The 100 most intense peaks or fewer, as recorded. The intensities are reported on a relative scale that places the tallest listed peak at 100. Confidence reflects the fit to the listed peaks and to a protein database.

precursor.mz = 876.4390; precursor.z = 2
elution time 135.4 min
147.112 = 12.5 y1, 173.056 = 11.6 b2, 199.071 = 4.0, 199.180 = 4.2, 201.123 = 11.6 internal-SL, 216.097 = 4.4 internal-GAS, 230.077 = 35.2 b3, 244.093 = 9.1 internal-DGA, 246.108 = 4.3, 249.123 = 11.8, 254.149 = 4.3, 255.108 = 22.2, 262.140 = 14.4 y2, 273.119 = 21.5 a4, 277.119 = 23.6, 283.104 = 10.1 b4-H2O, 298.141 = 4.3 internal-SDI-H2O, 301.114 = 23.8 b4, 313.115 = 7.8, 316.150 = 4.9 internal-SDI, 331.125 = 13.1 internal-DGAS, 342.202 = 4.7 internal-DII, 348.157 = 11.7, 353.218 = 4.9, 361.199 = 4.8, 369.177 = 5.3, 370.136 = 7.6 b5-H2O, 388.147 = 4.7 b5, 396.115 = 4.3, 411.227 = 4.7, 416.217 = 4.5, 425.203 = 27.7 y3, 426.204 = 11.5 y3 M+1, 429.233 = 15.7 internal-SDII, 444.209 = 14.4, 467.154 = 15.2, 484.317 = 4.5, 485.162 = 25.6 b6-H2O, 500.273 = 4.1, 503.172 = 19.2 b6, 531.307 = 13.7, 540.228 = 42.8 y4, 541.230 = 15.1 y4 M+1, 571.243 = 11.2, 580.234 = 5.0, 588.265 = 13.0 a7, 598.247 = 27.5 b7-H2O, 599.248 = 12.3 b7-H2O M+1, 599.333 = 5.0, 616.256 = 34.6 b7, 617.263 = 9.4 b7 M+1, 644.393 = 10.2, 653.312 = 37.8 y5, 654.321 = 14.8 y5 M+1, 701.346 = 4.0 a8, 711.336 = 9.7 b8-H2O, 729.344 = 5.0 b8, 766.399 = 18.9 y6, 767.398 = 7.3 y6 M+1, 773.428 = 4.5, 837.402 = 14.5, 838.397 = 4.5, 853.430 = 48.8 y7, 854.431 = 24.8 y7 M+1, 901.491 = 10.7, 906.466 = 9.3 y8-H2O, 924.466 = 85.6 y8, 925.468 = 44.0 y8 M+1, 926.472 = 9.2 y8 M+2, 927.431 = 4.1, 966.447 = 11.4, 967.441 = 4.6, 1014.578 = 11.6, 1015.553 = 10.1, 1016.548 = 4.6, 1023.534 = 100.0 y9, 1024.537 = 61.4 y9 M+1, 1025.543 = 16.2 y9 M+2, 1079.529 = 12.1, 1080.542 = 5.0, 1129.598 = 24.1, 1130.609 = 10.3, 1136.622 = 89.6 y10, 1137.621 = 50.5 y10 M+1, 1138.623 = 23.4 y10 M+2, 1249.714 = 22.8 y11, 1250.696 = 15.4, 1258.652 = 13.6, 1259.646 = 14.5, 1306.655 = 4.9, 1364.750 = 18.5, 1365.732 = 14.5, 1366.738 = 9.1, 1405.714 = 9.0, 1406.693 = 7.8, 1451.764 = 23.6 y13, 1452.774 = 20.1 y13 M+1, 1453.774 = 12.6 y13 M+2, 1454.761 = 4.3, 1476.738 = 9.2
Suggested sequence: GDGASDIIVASLLDYDK (0.99)
Formula: C76H122N18O29
Calculated mass: 1750.8625 Da
Precursor mass error: +0.5 ppm
Backbone bonds with an ion: 15 of 16
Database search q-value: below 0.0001
From protein: Uncharacterized protein (B9G79_12910, A0A1Z3NAB1)
Taxon: Bdellovibrio bacteriovorus
Observed mass: 1750.863 Da

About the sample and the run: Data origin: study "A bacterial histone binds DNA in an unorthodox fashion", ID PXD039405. Experimental condition: organism: Bdellovibrio bacteriovorus; material: cells; extract: whole cell extract; method: Q Exactive, HCD, 120 min gradient. Protease used: trypsin. The fragmentation method was HCD.